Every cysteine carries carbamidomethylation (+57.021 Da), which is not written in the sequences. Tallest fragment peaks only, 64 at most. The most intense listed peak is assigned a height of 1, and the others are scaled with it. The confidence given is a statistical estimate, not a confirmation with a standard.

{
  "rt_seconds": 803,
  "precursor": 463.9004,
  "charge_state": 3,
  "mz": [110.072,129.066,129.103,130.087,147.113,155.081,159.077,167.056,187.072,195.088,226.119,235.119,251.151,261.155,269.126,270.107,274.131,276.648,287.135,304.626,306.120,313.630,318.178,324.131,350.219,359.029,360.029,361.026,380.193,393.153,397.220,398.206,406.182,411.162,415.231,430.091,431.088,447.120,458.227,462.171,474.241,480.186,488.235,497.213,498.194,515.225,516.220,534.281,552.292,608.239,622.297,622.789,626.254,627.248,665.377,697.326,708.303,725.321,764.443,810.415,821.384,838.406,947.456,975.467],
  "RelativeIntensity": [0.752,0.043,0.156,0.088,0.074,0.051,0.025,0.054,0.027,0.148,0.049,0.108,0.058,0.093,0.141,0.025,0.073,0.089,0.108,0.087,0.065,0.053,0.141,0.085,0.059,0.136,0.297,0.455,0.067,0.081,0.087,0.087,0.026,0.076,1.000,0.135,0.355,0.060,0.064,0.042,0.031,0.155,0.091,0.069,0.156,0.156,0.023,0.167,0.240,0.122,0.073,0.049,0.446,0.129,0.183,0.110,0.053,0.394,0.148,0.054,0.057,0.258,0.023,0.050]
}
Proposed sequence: HGESSQVLHPGNK
Probability: 0.99
Mods: none
Chemical formula: C58H92N20O20
Error: -0.2 ppm
Explained intensity: 71%
Protein match: Alpha-1B-glycoprotein (A1BG, P04217)
Position in protein: 215-227
Species: Homo sapiens
Precursor neutral mass: 1388.679 Da
Fragment assignments:
147.113 → y1
261.155 → y2
318.178 → y3
415.231 → y4
552.292 → y5
276.648 → y5 2+
665.377 → y6
764.443 → y7
195.088 → b2
324.131 → b3
411.162 → b4
498.194 → b5
626.254 → b6
313.630 → b6 2+
725.321 → b7
838.406 → b8
975.467 → b9
488.235 → b9 2+
622.297 → b12 2+
129.103 → y1-H2O
130.087 → y1-NH3
397.220 → y4-H2O
398.206 → y4-NH3
306.120 → b3-H2O
393.153 → b4-H2O
480.186 → b5-H2O
608.239 → b6-H2O
304.626 → b6-H2O 2+
708.303 → b7-NH3
821.384 → b8-NH3
697.326 → a7
810.415 → a8
458.227 → parent-NH3 3+
155.081 → internal-PG
159.077 → internal-GE-CO
187.072 → internal-GE
235.119 → internal-HP
251.151 → internal-LH
269.126 → internal-PGN
350.219 → internal-VLH
406.182 → internal-HPGN
110.072 → imm. H

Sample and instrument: The biological source of the sample is Homo sapiens. Spectra were acquired by HCD fragmentation.